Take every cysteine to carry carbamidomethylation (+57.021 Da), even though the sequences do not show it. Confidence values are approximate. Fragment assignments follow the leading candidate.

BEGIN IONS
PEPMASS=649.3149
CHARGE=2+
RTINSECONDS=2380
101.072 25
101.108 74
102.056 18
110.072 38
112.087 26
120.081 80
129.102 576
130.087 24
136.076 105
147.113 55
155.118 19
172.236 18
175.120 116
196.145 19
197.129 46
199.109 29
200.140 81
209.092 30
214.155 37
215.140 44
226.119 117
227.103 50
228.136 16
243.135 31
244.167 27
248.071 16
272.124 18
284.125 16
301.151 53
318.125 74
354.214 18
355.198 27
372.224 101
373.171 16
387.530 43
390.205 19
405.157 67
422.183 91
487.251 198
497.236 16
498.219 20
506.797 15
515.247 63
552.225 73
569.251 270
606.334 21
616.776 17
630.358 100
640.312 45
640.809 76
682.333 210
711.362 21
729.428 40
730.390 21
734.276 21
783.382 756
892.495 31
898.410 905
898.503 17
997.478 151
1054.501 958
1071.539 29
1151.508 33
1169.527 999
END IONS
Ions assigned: 175.120 (y1+); 422.183 (y3+); 569.251 (y4+); 682.333 (y5+); 783.382 (y6+); 898.410 (y7+); 997.478 (y8+); 1054.501 (y9+); 1169.527 (y10+); 301.151 (b3+); 515.247 (b5+); 318.125 (y2-NH3+); 405.157 (y3-NH3+); 552.225 (y4-NH3+); 1151.508 (y10-H2O+); 226.119 (b2-H2O+); 227.103 (b2-NH3+); 284.125 (b3-NH3+); 497.236 (b5-H2O+); 498.219 (b5-NH3+); 711.362 (b7-H2O+); 101.108 (a1+); 487.251 (a5+); 640.312 (p-H2O++); 197.129 (TI-H2O internal); 215.140 (TI internal); 248.071 (SC internal); 272.124 (DGV internal); 373.171 (GVDT internal); 112.087 (imm. R-NH3); 120.081 (imm. F)
Possible peptides:
- KDGVDTIFSCR: very high
PTMs: only the fixed ones | Formula: C54H88N16O19S | Calculated monoisotopic mass: 1296.6132 Da | Matched intensity: 76% | Cleavages seen: 9 of 10 | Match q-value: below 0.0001 | Measured neutral mass: 1296.615 Da

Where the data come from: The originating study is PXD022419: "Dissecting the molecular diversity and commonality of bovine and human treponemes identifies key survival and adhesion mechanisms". Recorded for this sample: organism: Treponema phagedenis; material: cell pellet. Digest: trypsin. Mass spectrometer: Q Exactive.